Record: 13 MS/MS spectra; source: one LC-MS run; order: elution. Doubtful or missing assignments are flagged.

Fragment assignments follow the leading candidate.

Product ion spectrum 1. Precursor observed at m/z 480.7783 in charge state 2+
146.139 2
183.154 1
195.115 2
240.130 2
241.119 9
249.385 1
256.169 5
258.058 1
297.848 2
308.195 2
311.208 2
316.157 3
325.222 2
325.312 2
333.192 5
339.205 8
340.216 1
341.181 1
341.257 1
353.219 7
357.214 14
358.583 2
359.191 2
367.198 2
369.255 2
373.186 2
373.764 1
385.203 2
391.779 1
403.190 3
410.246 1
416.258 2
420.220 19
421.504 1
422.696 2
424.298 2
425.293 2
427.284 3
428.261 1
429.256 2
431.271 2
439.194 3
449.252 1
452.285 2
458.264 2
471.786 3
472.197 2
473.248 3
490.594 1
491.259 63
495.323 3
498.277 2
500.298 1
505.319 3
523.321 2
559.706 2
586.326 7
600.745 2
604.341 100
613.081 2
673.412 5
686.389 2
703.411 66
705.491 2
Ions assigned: 604.34 = y(6)+; 703.41 = y(7)+; 491.26 = y(5)+; 420.22 = y(4)+; 357.21 = b(3)+; 241.12 = b(2)-NH3+; 339.21 = b(3)-H2O+; 586.33 = y(6)-H2O+; 333.19 = y(3)+; 316.16 = y(3)-NH3+; 473.25 = y(5)-H2O+; 403.19 = y(4)-NH3+; 452.29 = b(4)-H2O+; 416.26 = y(8)++; 385.20 = b(8)-NH3++; 359.19 = int. LASS; 523.32 = b(5)-H2O+; 686.39 = y(7)-NH3+; 341.26 = int. KVL
First choice: EKVLASSAR
Confidence in the match: 99%
Molecular formula: C40H73N13O14
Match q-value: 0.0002

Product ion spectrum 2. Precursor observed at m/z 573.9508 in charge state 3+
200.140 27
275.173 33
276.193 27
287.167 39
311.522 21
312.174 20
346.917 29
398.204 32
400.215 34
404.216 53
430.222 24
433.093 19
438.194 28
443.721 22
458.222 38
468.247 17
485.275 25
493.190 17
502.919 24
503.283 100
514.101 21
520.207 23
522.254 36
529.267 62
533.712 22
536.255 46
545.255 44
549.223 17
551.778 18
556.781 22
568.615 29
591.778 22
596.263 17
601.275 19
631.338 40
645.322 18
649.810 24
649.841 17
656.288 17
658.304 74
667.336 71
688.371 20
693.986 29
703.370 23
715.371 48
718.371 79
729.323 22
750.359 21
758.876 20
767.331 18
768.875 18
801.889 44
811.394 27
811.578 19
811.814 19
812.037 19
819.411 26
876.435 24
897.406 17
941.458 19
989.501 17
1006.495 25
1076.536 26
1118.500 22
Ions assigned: 503.28 = y(5)+; 718.37 = y(7)+; 667.34 = y(13)++; 404.22 = y(4)+; 715.37 = b(7)+; 536.26 = b(11)-H2O++; 545.26 = b(11)++; 801.89 = y(16)-H2O++; 631.34 = y(6)+; 458.22 = int. EAKE; 275.17 = y(3)+; 819.41 = y(8)+; 1076.54 = y(11)+; 485.28 = y(5)-H2O+; 649.81 = b(13)-H2O++; 876.44 = y(9)+; 750.36 = b(15)-NH3++
First choice: VSEAKEAEGTSQVEAGK
Confidence in the match: 99%
Molecular formula: C70H118N20O30
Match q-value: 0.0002

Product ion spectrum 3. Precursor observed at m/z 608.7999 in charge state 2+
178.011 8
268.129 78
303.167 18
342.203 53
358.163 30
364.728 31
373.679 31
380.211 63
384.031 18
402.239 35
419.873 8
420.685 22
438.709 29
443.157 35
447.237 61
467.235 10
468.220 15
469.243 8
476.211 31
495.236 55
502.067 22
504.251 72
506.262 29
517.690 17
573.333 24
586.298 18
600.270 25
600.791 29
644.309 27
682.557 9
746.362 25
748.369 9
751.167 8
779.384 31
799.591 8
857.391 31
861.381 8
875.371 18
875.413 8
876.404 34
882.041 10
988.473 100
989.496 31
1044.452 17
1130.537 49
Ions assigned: 988.47 = y(10)+; 504.25 = y(5)+; 447.24 = y(4)+; 342.20 = b(3)+; 373.68 = y(8)++; 857.39 = b(9)+; 746.36 = y(8)+; 875.41 = y(9)+
First choice: VELEGGQGSGQR
Confidence in the match: 99%
Molecular formula: C48H81N17O20
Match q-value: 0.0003
Species: Ovis aries

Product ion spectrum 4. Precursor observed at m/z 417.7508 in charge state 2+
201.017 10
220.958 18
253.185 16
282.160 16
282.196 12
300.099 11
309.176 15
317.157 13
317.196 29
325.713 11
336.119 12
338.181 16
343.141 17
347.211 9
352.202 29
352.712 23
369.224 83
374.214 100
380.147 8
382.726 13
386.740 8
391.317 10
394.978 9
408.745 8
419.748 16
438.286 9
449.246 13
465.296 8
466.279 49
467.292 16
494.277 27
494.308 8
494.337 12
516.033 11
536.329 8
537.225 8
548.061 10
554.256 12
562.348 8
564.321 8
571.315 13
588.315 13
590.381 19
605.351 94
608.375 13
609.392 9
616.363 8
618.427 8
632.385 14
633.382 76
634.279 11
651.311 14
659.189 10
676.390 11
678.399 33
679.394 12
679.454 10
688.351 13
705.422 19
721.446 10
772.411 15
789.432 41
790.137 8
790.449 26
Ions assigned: 369.22 = y(3)+; 466.28 = b(4)+; 352.20 = y(3)-NH3+; 338.18 = b(3)+; 449.25 = b(4)-NH3+; 438.29 = a(4)+; 408.75 = precursor-H2O++
First choice: HLSKPPR
Confidence in the match: 25%

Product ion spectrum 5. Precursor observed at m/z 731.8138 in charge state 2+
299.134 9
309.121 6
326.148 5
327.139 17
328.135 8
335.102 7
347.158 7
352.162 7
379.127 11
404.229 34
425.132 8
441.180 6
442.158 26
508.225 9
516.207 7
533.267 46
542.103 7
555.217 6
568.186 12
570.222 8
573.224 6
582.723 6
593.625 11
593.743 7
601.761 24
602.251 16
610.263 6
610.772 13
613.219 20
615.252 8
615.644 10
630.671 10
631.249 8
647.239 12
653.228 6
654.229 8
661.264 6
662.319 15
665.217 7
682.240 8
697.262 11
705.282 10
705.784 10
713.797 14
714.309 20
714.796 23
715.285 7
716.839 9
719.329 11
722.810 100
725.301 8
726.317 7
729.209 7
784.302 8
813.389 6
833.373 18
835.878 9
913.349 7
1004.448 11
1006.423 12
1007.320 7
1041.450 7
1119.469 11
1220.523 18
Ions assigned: 722.81 = precursor-H2O++; 533.27 = y(4)+; 404.23 = y(3)+; 442.16 = b(4)-NH3+; 601.76 = y(11)-H2O++; 613.22 = b(6)-NH3+; 833.37 = y(7)+; 1220.52 = y(11)+; 602.25 = y(11)-NH3++; 662.32 = y(5)+; 610.77 = y(11)++; 719.33 = y(6)+; 1004.45 = y(9)+; 1119.47 = y(10)+; 516.21 = b(5)+; 441.18 = b(4)-H2O+; 326.15 = b(3)-H2O+
First choice: QNTDGNNGEEWAK
Confidence in the match: 99%
Molecular formula: C59H87N19O25
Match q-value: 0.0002

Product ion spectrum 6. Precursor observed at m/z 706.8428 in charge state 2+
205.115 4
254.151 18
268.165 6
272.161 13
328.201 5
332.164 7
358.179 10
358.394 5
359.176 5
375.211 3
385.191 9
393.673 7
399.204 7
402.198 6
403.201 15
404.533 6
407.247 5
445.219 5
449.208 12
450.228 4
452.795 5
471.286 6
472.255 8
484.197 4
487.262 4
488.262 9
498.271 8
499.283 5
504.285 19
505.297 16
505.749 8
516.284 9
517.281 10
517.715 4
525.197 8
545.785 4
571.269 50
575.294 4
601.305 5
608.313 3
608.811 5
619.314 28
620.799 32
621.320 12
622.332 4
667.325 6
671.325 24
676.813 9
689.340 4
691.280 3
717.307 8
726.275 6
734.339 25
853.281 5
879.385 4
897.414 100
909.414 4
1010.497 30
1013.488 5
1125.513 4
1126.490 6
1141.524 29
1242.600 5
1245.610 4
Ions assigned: 897.41 = y(7)+; 571.27 = y(9)++; 620.80 = y(10)++; 1010.50 = y(8)+; 1141.52 = y(9)+; 619.31 = y(5)+; 734.34 = y(6)+; 671.33 = y(11)++; 504.29 = y(4)+; 254.15 = b(3)-H2O+; 403.20 = b(4)+; 272.16 = b(3)+; 449.21 = y(7)++; 516.28 = b(5)+; 385.19 = b(4)-H2O+; 505.75 = y(8)++; 717.31 = y(6)-NH3+; 498.27 = b(5)-H2O+; 332.16 = int. TVM; 601.31 = y(5)-H2O+; 879.39 = y(7)-H2O+; 909.41 = b(8)+; 487.26 = y(4)-NH3+
First choice: ATVMLYDDSNKR
Confidence in the match: 99%
Molecular formula: C59H97N17O21S
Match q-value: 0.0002

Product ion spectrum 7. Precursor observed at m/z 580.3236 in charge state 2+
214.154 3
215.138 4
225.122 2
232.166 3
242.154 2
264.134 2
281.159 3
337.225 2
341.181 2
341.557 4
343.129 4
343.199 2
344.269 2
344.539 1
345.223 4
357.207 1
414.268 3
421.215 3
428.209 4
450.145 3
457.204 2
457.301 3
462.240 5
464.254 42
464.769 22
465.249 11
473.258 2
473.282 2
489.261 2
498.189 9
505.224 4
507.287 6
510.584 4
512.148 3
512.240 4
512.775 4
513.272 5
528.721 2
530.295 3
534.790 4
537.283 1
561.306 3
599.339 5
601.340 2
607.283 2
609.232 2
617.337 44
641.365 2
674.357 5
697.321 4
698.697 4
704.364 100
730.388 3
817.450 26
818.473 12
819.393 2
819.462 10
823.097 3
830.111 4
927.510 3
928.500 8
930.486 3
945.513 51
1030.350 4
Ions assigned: 704.36 = y(7)+; 945.51 = y(9)+; 617.34 = y(6)+; 464.25 = y(9)-H2O++; 817.45 = y(8)+; 513.27 = y(5)-NH3+; 215.14 = b(2)+; 345.22 = y(3)+; 927.51 = y(9)-H2O+; 530.30 = y(5)+; 473.26 = y(9)++; 343.20 = b(3)+; 473.28 = y(4)+
First choice: TIQISSGQGLR
Confidence in the match: 99%
Molecular formula: C48H86N16O17
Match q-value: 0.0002

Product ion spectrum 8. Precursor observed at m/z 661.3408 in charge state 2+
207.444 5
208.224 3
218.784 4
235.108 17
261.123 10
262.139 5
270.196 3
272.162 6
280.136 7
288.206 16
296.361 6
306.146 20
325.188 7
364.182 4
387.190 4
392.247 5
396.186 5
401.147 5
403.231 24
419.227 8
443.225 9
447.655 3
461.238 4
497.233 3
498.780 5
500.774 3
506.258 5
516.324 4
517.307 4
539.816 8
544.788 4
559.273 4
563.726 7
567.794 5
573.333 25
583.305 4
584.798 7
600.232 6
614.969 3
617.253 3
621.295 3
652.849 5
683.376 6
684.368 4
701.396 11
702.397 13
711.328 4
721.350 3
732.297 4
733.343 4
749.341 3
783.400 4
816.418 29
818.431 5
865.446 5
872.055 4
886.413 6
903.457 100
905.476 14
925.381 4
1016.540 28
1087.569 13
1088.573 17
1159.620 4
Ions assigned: 903.46 = y(8)+; 816.42 = y(7)+; 1016.54 = y(9)+; 573.33 = y(5)+; 403.23 = y(3)+; 306.15 = b(3)+; 235.11 = b(2)+; 1088.57 = y(10)+ isotope; 288.21 = y(2)+; 1087.57 = y(10)+; 701.40 = y(6)+; 443.23 = y(8)-H2O++; 419.23 = b(4)+; 683.38 = y(6)-H2O+; 886.41 = y(8)-NH3+; 272.16 = int. ALS; 506.26 = b(5)+; 684.37 = y(6)-NH3+; 516.32 = y(4)+; 387.19 = int. ALSD; 621.30 = b(6)+; 721.35 = a(7)+; 270.20 = y(2)-H2O+; 749.34 = b(7)+
First choice: YAALSDQGLDIR
Confidence in the match: 99%
Molecular formula: C57H92N16O20
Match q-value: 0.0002

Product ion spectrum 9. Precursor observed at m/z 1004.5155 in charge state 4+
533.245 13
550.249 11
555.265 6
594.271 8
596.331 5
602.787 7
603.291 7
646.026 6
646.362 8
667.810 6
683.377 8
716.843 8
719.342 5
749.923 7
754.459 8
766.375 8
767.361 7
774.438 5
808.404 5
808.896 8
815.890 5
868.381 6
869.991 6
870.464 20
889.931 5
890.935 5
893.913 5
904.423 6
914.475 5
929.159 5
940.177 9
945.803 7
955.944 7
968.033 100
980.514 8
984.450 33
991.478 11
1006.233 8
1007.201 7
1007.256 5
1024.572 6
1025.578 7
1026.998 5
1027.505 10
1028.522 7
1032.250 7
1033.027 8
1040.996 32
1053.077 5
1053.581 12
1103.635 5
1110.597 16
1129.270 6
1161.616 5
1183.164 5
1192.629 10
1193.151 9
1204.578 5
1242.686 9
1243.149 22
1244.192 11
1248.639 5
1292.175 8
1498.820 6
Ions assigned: 968.03 = y(19)++; 984.45 = b(17)++; 1041.00 = b(18)++; 1110.60 = y(22)++; 1053.58 = y(10)+; 766.38 = b(13)++; 1292.18 = y(25)++; 594.27 = b(10)-NH3++; 716.84 = b(12)++; 754.46 = y(7)+; 683.38 = y(20)+++; 955.94 = b(16)++; 603.29 = b(10)++ isotope; 602.79 = b(10)++; 1024.57 = y(20)++; 1204.58 = b(10)+; 889.93 = b(15)-NH3++; 1053.08 = y(21)++
First choice: FVPREEGPYEVEVTYDGIPVPGSPFSLEAVPPTKPSK
Confidence in the match: 90%
Molecular formula: C186H280N42O57
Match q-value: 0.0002

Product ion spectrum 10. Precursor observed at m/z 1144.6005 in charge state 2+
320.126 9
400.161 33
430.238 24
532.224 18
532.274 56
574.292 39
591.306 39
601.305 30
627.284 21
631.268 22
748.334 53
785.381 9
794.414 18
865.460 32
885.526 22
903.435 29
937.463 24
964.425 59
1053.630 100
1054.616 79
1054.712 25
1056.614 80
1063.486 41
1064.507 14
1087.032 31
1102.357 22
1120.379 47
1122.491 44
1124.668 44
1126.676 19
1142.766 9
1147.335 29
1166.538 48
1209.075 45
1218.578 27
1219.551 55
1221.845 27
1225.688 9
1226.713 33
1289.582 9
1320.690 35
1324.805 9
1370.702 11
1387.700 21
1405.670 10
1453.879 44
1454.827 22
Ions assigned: 1053.63 = y(10)+; 964.43 = b(9)+; 532.27 = b(5)+; 1124.67 = y(11)+; 1063.49 = b(10)+; 601.31 = b(6)-H2O+; 885.53 = y(8)+; 320.13 = int. GFD; 1225.69 = y(12)+
First choice: LGFDVSESEVTAPAPAAC[Carbamidomethyl]LILK
Confidence in the match: 90%
Molecular formula: C102H166N24O33S
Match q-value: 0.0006

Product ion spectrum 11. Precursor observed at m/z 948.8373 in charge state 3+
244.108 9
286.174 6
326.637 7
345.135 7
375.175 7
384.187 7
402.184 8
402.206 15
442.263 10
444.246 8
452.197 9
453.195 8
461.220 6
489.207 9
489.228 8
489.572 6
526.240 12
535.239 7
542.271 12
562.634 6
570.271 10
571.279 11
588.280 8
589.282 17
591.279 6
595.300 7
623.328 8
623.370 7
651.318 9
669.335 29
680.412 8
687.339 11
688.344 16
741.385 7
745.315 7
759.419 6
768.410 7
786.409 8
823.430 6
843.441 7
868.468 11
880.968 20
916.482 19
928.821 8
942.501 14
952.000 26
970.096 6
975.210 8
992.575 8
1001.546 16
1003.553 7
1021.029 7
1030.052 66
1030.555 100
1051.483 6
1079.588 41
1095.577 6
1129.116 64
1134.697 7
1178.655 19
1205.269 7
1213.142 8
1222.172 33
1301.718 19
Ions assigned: 1030.56 = y(20)++ isotope; 1030.05 = y(20)++; 1129.12 = y(22)++; 1079.59 = y(21)++; 1222.17 = y(24)++; 669.34 = b(7)-H2O+; 952.00 = y(18)++; 880.97 = y(16)++; 1178.66 = y(23)++; 916.48 = y(17)++; 1001.55 = y(19)++; 942.50 = b(10)+; 687.34 = b(7)+; 442.26 = int. QLVT; 570.27 = b(6)-H2O+; 244.11 = b(2)+; 489.21 = b(5)+; 588.28 = b(6)+; 786.41 = b(8)+; 1213.14 = y(24)-H2O++; 402.18 = b(4)+; 1021.03 = y(20)-H2O++; 843.44 = b(9)+; 768.41 = b(8)-H2O+; 286.17 = int. SVV
First choice: GWGTSVVVGVAASGEEIATRPFQLVTGR
Confidence in the match: 90%
Molecular formula: C126H202N36O39
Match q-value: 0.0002

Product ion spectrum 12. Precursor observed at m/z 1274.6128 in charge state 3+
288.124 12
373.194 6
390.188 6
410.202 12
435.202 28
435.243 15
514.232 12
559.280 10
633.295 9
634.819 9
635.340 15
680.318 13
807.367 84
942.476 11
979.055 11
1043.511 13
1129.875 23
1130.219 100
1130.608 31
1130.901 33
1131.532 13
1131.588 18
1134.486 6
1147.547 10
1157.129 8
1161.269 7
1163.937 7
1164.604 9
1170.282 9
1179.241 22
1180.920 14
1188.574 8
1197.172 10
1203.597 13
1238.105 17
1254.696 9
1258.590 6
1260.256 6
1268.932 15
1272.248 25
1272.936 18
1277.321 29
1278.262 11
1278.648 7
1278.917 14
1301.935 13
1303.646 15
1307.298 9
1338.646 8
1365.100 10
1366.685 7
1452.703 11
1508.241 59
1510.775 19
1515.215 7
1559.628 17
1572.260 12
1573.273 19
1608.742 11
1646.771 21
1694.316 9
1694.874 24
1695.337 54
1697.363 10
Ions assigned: 807.37 = b(7)+; 1508.24 = y(27)++; 1238.11 = y(21)++; 1268.93 = precursor-NH3+++; 288.12 = b(3)+; 514.23 = b(5)-H2O+; 1572.26 = y(28)++; 1147.55 = b(11)+; 1694.32 = y(30)++; 1188.57 = y(20)++
First choice: ESAFPFQPGSVAEVC[Carbamidomethyl]VSFNETDLTIKLPDGYEFK
Confidence in the match: 60%

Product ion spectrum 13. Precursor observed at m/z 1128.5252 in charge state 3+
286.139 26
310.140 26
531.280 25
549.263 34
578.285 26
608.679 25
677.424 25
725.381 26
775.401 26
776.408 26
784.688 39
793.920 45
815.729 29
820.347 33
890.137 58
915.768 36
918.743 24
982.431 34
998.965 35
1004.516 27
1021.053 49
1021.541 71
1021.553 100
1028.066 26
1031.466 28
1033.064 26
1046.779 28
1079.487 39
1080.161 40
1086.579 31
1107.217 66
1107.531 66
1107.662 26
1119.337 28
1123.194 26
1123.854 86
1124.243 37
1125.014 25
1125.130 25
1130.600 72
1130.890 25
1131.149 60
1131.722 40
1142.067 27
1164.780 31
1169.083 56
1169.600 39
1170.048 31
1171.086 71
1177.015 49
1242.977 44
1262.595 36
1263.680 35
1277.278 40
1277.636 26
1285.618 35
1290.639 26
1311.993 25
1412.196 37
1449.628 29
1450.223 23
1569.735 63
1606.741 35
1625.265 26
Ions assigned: 1169.08 = y(19)++; 775.40 = y(12)++; 531.28 = y(4)+
First choice: M[Oxidation]VSDINNAWGC[Carbamidomethyl]LEQAEKGYEEWLLNEIR
Confidence in the match: 55%

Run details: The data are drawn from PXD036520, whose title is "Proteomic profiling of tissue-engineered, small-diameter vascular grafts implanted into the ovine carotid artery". Sample source (organism): Ovis aries. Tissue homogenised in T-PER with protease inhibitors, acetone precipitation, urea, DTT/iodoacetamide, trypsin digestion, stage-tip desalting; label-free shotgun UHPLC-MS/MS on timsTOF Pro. Proteolysis was carried out with trypsin. The experiment used timsTOF Pro as its mass spectrometer.